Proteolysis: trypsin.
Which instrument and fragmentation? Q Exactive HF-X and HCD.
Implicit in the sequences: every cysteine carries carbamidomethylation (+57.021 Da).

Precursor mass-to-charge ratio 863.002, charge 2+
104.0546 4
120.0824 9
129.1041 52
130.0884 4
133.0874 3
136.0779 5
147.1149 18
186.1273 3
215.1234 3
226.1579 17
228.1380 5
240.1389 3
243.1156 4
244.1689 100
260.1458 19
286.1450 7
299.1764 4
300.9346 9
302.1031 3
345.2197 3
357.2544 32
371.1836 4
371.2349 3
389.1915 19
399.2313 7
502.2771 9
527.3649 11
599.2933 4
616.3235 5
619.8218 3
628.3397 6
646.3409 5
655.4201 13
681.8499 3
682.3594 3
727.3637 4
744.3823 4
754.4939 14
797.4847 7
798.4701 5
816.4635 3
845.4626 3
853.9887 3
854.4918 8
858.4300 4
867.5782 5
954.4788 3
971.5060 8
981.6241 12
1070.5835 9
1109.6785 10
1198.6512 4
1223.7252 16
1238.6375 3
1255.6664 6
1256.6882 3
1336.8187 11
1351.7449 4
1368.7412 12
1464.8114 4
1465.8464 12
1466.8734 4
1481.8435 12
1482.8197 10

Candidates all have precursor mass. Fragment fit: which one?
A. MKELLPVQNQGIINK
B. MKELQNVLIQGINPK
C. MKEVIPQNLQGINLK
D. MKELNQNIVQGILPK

Choice D, MKELNQNIVQGILPK. The number of matched b and y ions is 12 for A, 12 for B, 9 for C and 24 for D.

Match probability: 99%
Annotation:
- 104.0546: imm(M)
- 129.1041: y1-H2O
- 130.0884: y1-NH3
- 147.1149: y1
- 226.1579: y2-H2O
- 228.1380: internal-LN
- 243.1156: b2-NH3
- 244.1689: y2
- 260.1458: b2
- 299.1764: internal-QGI
- 357.2544: y3
- 371.1836: b3-H2O
- 371.2349: internal-KEL
- 389.1915: b3
- 502.2771: b4
- 527.3649: y5
- 599.2933: b5-NH3
- 616.3235: b5
- 619.8218: b11-NH3²⁺
- 628.3397: b11²⁺
- 655.4201: y6
- 727.3637: b6-NH3
- 744.3823: b6
- 754.4939: y7
- 797.4847: y14²⁺
- 853.9887: prec-H2O²⁺
- 854.4918: prec-NH3²⁺
- 858.4300: b7
- 867.5782: y8
- 954.4788: b8-NH3
- 971.5060: b8
- 981.6241: y9
- 1070.5835: b9
- 1109.6785: y10
- 1198.6512: b10
- 1223.7252: y11
- 1238.6375: b11-NH3
- 1255.6664: b11
- 1336.8187: y12
- 1351.7449: b12-NH3
- 1368.7412: b12
- 1464.8114: b13-NH3
- 1465.8464: y13
- 1481.8435: b13